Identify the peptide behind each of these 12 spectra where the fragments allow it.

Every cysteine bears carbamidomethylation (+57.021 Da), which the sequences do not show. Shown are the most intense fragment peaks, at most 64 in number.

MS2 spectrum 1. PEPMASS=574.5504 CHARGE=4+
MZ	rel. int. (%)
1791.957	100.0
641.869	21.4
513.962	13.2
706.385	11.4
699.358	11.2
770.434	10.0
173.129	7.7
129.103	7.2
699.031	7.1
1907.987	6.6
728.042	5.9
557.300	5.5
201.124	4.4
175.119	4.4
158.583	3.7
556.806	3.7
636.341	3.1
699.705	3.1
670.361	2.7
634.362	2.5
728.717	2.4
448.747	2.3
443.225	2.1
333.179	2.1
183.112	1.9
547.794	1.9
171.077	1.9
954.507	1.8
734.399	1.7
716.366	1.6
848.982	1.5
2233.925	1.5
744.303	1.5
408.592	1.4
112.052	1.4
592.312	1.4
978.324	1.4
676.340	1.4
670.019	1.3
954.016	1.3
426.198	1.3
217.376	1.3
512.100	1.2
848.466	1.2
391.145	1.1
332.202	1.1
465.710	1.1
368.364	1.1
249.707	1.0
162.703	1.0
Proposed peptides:
#1 LSSTDPNLQNIPVRNEEGRR (90%)
Formula: C94H159N33O34; Theoretical neutral mass: 2294.1727 Da; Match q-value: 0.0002
Explained peaks: {"a2": 173.129, "y1": 175.119, "b2-H2O": 183.112, "b2": 201.124, "internal SSTD": 391.145, "y9-H2O++": 547.794, "y9++": 556.806, "y16+++": 636.341, "y17+++": 670.019, "y11++": 670.361, "y18+++": 699.031, "y19+++": 728.042, "y12++": 734.399, "y16++": 954.016, "y15": 1791.957, "b17": 1907.987}

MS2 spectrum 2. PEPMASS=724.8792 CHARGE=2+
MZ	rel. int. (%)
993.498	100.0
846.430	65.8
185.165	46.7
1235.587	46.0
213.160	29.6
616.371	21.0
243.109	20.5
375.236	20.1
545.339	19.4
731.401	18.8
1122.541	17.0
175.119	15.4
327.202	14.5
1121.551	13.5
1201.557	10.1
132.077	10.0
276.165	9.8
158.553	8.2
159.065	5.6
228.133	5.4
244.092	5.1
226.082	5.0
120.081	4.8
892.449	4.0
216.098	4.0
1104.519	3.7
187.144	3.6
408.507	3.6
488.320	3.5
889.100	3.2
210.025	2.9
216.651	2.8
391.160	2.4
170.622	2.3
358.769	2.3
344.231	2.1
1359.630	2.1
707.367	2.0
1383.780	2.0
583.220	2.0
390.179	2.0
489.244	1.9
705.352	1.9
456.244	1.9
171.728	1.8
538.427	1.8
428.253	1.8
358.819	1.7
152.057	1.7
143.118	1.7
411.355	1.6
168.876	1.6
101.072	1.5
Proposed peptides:
#1 VLNQFDDAGIVTR as its M+1 isotope (90%)
Formula: C63H102N18O21; Theoretical neutral mass: 1446.7467 Da
Explained peaks: {"Q immonium": 101.072, "F immonium": 120.081, "y1": 175.119, "a2": 185.165, "b2": 213.160, "internal LN": 228.133, "internal NQ": 243.109, "internal DAG": 244.092, "y2": 276.165, "b3": 327.202, "y3": 375.236, "internal NQF": 390.179, "internal QFD": 391.160, "y4": 488.320, "y5": 545.339, "y6": 616.371, "y7": 731.401, "y8": 846.430, "y9": 993.498, "y10-NH3": 1104.519, "y10": 1121.551, "y11": 1235.587}

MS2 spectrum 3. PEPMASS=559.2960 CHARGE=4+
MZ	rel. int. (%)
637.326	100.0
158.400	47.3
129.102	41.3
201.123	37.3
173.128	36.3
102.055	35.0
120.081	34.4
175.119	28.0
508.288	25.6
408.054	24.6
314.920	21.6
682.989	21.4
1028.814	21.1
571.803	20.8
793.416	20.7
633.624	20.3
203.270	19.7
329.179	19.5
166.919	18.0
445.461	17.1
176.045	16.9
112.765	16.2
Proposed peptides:
#1 VTAVDAKGATVELADGVEGYLR (90%)
Formula: C97H160N26O34; Theoretical neutral mass: 2233.1590 Da; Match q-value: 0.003
Explained peaks: {"E immonium": 102.055, "a2": 173.128, "y1": 175.119, "b2": 201.123, "internal GATV": 329.179, "y4": 508.288, "b12++": 571.803, "y5": 637.326, "y7": 793.416}

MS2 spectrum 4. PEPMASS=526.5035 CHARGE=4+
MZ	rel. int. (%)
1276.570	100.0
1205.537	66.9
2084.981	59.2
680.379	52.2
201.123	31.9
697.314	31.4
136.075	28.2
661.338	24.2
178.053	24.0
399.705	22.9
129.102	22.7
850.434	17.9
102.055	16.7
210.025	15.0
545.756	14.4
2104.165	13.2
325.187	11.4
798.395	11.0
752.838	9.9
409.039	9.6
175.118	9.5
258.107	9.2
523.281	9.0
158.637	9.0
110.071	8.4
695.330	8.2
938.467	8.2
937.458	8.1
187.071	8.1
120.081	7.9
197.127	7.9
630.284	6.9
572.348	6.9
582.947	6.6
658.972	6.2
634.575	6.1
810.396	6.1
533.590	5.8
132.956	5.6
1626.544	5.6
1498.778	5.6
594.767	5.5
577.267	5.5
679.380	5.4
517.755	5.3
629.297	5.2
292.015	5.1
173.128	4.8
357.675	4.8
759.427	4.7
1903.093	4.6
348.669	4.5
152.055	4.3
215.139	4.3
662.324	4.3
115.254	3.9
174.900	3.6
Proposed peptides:
#1 QLDNKDIADYEHNQLMR (99%)
Formula: C88H139N27O31S; Theoretical neutral mass: 2101.9851 Da; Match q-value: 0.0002
Explained peaks: {"E immonium": 102.055, "H immonium": 110.071, "Y immonium": 136.075, "y1": 175.118, "internal AD": 187.071, "b6-H2O++": 348.669, "b6++": 357.675, "y6++": 399.705, "y8++": 545.756, "y14+++": 582.947, "y9-NH3++": 594.767, "y10-NH3++": 630.284, "y16+++": 658.972, "y5": 661.338, "y11++": 695.330, "b6-NH3": 697.314, "y12++": 752.838, "y6": 798.395, "b7-NH3": 810.396, "y9": 1205.537, "y10": 1276.570}

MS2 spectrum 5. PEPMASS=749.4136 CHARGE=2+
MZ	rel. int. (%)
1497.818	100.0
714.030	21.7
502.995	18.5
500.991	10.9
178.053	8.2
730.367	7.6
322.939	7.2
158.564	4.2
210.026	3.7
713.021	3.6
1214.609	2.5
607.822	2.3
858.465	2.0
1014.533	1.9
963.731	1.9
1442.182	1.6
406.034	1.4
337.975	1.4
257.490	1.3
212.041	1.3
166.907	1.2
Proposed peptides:
#1 ALVEAGVKPCGLGAR (90%)
Formula: C64H112N20O19S; Theoretical neutral mass: 1496.8133 Da; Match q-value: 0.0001
Explained peaks: {"y12++": 607.822, "y7": 730.367, "y8": 858.465, "y10": 1014.533, "y12": 1214.609, "prec": 1497.818}

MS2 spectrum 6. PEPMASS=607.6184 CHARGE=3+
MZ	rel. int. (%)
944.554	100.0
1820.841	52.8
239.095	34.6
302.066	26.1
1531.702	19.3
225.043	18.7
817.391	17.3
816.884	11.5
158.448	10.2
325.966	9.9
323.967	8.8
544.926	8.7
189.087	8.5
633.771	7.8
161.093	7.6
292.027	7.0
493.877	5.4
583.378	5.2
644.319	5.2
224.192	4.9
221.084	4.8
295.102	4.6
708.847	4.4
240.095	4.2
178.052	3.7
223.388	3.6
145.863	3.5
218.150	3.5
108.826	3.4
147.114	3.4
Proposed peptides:
#1 TSTDEQKKHDDFVDR (90%)
Formula: C75H117N23O30; Theoretical neutral mass: 1819.8337 Da; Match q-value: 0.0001
Explained peaks: {"a2": 161.093, "b2": 189.087, "y13+++": 544.926, "y10++": 644.319, "y11++": 708.847, "y13++": 816.884, "y13++ isotope": 817.391, "b13": 1531.702, "prec": 1820.841}

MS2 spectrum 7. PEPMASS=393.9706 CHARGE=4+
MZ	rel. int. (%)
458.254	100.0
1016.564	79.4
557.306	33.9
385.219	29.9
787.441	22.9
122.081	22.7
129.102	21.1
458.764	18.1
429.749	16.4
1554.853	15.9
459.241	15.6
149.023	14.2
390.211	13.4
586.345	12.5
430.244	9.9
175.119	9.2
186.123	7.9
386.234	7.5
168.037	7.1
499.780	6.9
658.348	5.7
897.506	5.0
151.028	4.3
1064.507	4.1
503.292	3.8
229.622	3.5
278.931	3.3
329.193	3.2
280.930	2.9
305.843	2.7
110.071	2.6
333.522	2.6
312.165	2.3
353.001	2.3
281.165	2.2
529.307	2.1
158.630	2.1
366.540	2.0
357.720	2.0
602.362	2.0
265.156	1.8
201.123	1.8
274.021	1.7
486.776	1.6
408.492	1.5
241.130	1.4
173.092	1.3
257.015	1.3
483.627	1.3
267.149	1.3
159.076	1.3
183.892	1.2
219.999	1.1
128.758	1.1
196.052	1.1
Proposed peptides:
#1 TRAEVTGSGKKPWR (99%)
Formula: C68H113N23O20; Theoretical neutral mass: 1571.8532 Da; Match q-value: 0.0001
Explained peaks: {"internal TG": 159.076, "y1": 175.119, "internal GK": 186.123, "internal VT": 201.123, "b4++": 229.622, "b2-NH3": 241.130, "y8+++": 305.843, "b3-NH3": 312.165, "b3": 329.193, "y5++": 357.720, "y6++": 386.234, "y7++": 429.749, "y3": 458.254, "y9-H2O++": 499.780, "a5": 529.307, "b5": 557.306, "y4": 586.345, "b6": 658.348, "y8-H2O": 897.506, "y9": 1016.564}

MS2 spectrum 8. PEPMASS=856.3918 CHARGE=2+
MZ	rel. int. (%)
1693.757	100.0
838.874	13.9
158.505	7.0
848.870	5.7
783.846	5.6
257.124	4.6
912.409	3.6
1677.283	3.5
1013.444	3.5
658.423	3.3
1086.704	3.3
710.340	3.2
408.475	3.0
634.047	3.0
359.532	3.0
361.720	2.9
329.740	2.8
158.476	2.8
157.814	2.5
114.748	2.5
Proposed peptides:
#1 QQIEEATSDYDREK (90%)
Formula: C70H110N20O30; Theoretical neutral mass: 1710.7697 Da; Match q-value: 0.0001
Explained peaks: {"b2": 257.124, "y5": 710.340, "y13-NH3++": 783.846, "y7": 912.409, "y8": 1013.444}

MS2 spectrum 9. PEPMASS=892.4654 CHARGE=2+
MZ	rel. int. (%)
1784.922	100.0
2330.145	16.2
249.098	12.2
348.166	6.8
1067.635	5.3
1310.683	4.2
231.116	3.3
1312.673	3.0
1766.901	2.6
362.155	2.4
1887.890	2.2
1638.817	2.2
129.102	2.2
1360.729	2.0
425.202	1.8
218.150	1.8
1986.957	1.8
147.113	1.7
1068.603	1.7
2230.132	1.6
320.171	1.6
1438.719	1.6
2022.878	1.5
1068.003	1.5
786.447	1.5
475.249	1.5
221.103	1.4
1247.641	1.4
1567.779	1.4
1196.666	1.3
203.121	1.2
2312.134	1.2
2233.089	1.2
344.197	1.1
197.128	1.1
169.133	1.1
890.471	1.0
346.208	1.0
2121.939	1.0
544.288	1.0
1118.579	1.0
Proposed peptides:
#1 (-17.03)-QALELPRELFEEQAK (90%)
Formula: C80H126N20O26; Theoretical neutral mass: 1782.9152 Da; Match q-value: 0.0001
Explained peaks: {"y1-H2O": 129.102, "y1": 147.113, "y2": 218.150, "y3": 346.208, "b4": 425.202, "y4": 475.249, "b12": 1438.719}

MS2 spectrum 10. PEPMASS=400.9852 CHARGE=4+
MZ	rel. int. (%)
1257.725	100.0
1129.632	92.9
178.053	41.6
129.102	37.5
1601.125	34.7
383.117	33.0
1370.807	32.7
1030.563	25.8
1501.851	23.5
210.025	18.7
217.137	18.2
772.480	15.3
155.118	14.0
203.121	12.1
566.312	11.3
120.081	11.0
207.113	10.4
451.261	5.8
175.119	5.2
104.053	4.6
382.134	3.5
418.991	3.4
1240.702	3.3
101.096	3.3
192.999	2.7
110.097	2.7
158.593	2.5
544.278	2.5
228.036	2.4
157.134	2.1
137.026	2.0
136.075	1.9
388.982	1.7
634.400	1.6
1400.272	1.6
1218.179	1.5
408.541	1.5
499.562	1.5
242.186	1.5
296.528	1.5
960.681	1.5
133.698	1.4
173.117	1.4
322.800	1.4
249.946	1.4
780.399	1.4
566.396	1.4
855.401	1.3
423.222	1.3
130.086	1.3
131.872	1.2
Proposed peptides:
#1 VMLKVEELRQSLR (99%)
Formula: C69H125N21O20S; Theoretical neutral mass: 1599.9130 Da; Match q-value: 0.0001
Explained peaks: {"M immonium": 104.053, "y1": 175.119, "a2": 203.121, "internal LK": 242.186, "y7++": 451.261, "y6": 772.480, "y8": 1030.563, "y9": 1129.632, "y10-NH3": 1240.702, "y10": 1257.725, "y11": 1370.807, "y12": 1501.851}

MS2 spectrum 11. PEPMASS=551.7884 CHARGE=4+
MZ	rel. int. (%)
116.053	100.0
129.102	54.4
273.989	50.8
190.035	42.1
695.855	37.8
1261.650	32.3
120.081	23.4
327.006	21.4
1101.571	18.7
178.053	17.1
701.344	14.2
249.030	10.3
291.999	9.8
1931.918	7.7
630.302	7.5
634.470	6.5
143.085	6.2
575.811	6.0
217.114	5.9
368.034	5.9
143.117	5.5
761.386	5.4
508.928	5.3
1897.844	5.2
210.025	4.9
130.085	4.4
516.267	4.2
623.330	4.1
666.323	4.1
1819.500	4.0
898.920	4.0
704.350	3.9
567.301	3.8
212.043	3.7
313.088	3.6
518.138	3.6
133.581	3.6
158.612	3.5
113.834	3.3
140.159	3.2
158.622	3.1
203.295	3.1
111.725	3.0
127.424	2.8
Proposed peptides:
#1 KAAIDNAIHQAQELANGFHR (90%)
Formula: C95H150N32O29; Theoretical neutral mass: 2203.1246 Da; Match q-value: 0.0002
Explained peaks: {"F immonium": 120.081, "y4": 516.267, "b11++": 567.301, "y5": 630.302, "b13++": 695.855, "y6": 701.344, "y12++": 704.350, "b12": 1261.650}

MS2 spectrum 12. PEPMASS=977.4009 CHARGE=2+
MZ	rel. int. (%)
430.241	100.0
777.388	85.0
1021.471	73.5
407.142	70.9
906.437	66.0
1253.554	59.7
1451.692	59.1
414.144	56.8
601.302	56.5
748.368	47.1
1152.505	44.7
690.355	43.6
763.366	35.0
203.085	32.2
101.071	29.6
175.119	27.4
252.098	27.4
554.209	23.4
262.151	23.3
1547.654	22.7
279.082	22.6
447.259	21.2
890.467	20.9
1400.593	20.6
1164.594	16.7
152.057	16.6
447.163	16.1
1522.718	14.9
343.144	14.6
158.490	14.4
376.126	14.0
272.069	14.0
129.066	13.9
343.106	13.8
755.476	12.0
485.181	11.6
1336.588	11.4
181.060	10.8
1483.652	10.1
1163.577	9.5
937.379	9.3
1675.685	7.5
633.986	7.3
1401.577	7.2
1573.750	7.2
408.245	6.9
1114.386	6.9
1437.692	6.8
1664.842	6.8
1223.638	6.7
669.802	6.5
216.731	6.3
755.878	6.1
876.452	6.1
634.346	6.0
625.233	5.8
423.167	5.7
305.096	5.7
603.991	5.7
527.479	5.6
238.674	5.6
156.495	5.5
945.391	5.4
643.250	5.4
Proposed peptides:
#1 M(+15.99)MQFM(+15.99)TMDGTFGNPASR (60%)
#2 MM(+15.99)QFM(+15.99)TMDGTFGNPASR (40%)
The doubt is over which residue is modified.
Explained peaks (first sequence): {"Q immonium": 101.071, "y1": 175.119, "y2": 262.151, "b2": 279.082, "b3-CH4SO": 343.144, "b3": 407.142, "internal QFM(+15.99)": 423.167, "y4": 430.241, "b4": 554.209, "y6": 601.302, "y7": 748.368, "y9": 906.437, "y10": 1021.471, "y11": 1152.505, "y12": 1253.554, "y13-CH4SO": 1336.588, "y13": 1400.593, "y14-CH4SO": 1483.652, "y14": 1547.654}

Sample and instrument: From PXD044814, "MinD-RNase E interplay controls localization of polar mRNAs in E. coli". Sample species: Escherichia coli. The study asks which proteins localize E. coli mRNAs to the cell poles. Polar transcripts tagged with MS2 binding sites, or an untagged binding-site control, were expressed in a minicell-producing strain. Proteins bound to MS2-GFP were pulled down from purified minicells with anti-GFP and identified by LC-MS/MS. The digest was prepared with trypsin. Measurements were performed with Q Exactive Plus as the instrument. The software merged each recognised isotope cluster into one peak at charge 1.